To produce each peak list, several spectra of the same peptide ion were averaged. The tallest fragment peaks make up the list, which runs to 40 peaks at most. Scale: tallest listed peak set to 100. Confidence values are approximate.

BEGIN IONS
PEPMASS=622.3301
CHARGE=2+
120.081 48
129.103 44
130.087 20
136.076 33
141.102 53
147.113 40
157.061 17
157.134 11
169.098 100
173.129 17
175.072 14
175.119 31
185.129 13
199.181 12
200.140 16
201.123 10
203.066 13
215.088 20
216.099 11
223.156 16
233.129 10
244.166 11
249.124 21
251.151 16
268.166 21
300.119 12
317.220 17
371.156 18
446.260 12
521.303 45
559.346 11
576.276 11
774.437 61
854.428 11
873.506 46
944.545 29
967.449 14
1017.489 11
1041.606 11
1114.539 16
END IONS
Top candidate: SDPAVSQLEAVK [99%]
PTMs: none | Molecular formula: C53H90N14O20 | Calculated monoisotopic mass: 1242.6456 Da | Explained intensity: 44% | Bonds covered: 8 of 11
What each peak is: 147.11 y1, 317.22 y3, 446.26 y4, 559.35 y5, 774.44 y7, 873.51 y8, 944.55 y9, 1041.61 y10, 521.30 y10^2, 203.07 b2, 300.12 b3, 371.16 b4, 129.10 y1-H2O, 130.09 y1-NH3, 175.07 a2, 268.17 internal-PAV

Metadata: The sample originates from Escherichia coli. Fragmentation technique: HCD.